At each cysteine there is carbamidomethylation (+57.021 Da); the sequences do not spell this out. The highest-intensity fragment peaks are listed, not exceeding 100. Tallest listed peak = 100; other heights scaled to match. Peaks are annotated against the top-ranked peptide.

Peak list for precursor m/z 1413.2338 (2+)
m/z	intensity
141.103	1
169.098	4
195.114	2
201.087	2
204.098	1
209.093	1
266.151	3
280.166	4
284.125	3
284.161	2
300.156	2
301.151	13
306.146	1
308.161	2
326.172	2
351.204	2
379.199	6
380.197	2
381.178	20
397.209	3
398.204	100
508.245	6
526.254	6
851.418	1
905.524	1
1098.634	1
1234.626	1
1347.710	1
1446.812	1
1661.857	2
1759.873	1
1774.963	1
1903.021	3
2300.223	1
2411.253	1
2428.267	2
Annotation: 141.103 int PA-CO; 169.098 int PA; 195.114 int PP; 201.087 int AE; 204.098 y2; 209.093 b2-H2O; 266.151 int PPA; 284.125 y3-NH3; 300.156 int VAE; 301.151 y3; 308.161 b3-H2O; 326.172 b3; 379.199 b4-H2O; 380.197 y4-H2O; 381.178 y4-NH3; 397.209 b4; 398.204 y4; 508.245 b5-H2O; 526.254 b5; 851.418 b8; 1759.873 b17; 2411.253 b23-NH3; 2428.267 b23
ID: EPVAEPDIMATNGVVHVITNVLQPPAN (confidence 0.90)
Elemental formula: C124H201N33O40S | Precursor error: +3.6 ppm | From protein: Transforming growth factor-beta-induced protein ig-h3 (TGFBI, Q15582) | Residues: 611-637 | Measured neutral mass: 2824.453 Da | Order taken from the database: E1-V3, P6-I8, M9-V17, I18-Q23, A26-N27

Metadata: The sample analysed here came from Homo sapiens. Sample conditions: material: bladder tissue; method: LC-MS/MS, Q Exactive HF. Fragmentation | HCD.